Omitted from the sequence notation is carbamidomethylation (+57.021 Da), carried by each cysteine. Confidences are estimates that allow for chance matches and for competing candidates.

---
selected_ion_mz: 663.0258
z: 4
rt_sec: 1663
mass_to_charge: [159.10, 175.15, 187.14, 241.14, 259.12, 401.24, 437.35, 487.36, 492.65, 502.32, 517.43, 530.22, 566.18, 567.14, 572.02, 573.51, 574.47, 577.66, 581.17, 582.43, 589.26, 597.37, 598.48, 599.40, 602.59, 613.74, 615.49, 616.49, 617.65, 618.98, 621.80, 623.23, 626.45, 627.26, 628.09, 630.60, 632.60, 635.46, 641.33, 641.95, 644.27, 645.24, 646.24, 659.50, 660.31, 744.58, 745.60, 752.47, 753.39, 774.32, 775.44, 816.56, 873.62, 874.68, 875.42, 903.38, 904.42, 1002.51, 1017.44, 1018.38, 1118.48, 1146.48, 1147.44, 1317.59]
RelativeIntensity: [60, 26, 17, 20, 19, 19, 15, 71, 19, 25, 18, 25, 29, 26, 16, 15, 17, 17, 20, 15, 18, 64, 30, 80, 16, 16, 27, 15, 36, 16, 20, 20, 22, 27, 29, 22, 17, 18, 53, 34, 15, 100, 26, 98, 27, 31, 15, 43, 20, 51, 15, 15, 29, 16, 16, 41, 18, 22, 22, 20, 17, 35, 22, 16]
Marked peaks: {"175.15": "y1 +R", "487.36": "y4 +PSK", "615.49": "y5 +Q", "744.58": "y6 +E", "873.62": "y7 +E", "437.35": "y7++", "1002.51": "y8 +E", "1317.59": "y11 +GEE", "659.50": "y11++", "752.47": "y12++ +W", "401.24": "b3 +RED", "530.22": "b4 +E", "645.24": "b5 +D", "774.32": "b6 +E", "903.38": "b7 +E", "1017.44": "b8 +N", "1146.48": "b9 +E", "597.37": "y5-H2O", "621.80": "y10-H2O++", "627.26": "b5-H2O", "875.42": "a7", "1118.48": "a9", "159.10": "imm(W)", "598.48": "y5-H2O isotope", "646.24": "b5 isotope", "745.60": "y6 isotope", "775.44": "b6 isotope", "874.68": "y7 isotope", "904.42": "b7 isotope", "1147.44": "b9 isotope"}
Proposed peptide: REDEDEENEWGEEEEEQPSKR
Conf.: 99%
Elemental formula: C106H157N31O49 | Theoretical neutral mass: 2648.0746 Da | Precursor error: -0.2 ppm | Share of listed intensity explained: 57% | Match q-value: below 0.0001 | Organism: Mus musculus | Observed mass: 2648.074 Da | Residues whose order the peaks leave open: R1-D3, G11-E13, P18-K20

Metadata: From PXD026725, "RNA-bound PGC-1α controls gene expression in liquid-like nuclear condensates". Source species: Mus musculus. Peptides were produced with trypsin as the protease. MS2 resolution: low (0.5 m/z tolerance).